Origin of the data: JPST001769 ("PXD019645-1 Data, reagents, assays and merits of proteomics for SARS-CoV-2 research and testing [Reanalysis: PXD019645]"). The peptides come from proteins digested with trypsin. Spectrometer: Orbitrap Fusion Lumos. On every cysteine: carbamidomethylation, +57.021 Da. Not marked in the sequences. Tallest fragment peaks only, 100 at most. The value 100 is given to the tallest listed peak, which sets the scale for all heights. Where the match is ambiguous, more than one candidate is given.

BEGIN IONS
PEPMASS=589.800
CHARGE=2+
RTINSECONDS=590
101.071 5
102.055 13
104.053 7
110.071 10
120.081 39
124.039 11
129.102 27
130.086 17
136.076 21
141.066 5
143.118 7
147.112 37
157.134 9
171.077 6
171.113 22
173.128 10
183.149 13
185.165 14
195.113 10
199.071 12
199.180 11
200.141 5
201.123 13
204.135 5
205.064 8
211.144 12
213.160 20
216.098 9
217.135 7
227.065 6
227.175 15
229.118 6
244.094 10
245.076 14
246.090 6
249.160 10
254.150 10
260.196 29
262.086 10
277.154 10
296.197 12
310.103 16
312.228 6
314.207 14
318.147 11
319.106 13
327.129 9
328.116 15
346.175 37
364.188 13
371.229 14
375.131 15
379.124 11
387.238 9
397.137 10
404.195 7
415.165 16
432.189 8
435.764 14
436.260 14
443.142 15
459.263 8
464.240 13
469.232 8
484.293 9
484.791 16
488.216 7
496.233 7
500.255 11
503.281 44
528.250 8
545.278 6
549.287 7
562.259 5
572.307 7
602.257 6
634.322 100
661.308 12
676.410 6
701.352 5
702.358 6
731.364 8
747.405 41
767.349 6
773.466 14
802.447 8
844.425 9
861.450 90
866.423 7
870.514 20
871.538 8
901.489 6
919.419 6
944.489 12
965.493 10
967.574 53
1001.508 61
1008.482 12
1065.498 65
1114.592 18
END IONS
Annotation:
147.112	y1 +K
260.196	y2 +L
503.281	y4 +NE
634.322	y5 +M
747.405	y6 +L
861.450	y7 +N
1008.482	y8 +M[+15.9949]
1065.498	y9 +G
171.113	b2 +LG
318.147	b3 +M[+15.9949]
432.189	b4 +N
545.278	b5 +L
129.102	y1-H2O
130.086	y1-NH3
371.229	y3-H2O
844.425	y7-NH3
944.489	y8-CH4SO
496.233	y8-NH3++
1001.508	y9-CH4SO
254.150	b3-CH4SO
415.165	b4-NH3
528.250	b5-NH3
143.118	a2
404.195	a4
319.106	int. GM[+15.9949]N
375.131	int. MNE
488.216	int. LMNE
102.055	imm. E
104.053	imm. M
Match: LGM[+15.9949]NLMNELK - 99%
Elemental formula: C49H87N13O16S2; Bonds covered: 8 of 9; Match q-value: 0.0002